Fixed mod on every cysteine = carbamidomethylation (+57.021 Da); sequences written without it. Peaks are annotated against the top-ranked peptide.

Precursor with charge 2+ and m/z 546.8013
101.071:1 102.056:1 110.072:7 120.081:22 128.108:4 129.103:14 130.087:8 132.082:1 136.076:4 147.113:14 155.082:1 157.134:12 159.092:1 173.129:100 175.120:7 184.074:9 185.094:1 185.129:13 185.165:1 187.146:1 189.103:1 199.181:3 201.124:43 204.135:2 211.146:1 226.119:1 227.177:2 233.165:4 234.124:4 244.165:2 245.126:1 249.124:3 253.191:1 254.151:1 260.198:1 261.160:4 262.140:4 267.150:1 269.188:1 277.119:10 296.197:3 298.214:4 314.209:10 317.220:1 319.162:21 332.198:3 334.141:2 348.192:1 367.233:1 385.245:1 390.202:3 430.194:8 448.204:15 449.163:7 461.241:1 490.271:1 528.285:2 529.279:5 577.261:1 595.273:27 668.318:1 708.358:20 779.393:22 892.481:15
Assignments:
  173.129 a2
  201.124 b2
  595.273 y5
  120.081 imm(F)
  779.393 y7
  319.162 y3
  708.358 y6
  892.481 y8
  448.204 y4
  147.113 y1
  129.103 y1-H2O
  185.129 int LA
  157.134 int LA-CO
  314.209 b3
  277.119 int FE
  130.087 y1-NH3
  430.194 y4-H2O
  262.140 y2
  233.165 int IF-CO
  298.214 int LLA
  261.160 int IF
  332.198 int AIF
  249.124 int FE-CO
  390.202 y7++
  199.181 int LL-CO
  296.197 b3-H2O
  334.141 int FEG
  227.177 int LL
  385.245 b4
  367.233 b4-H2O
  577.261 y5-H2O
  102.056 imm(E)
  461.241 int AIFE
ID: SLLAIFEGDK 99%
Intensity explained: 85%
Cleavages seen: 8 of 9
Protein match: Adenylate kinase (adk-1, Q9HE76)
Organism: Neurospora crassa
Neutral mass: 1091.588 Da
Residues whose order the peaks leave open: S1-L2

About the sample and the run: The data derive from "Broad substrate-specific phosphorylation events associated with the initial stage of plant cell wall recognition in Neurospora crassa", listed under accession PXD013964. The sample was obtained from Neurospora crassa. Proteolysis was carried out with trypsin. Data were collected on Q Exactive.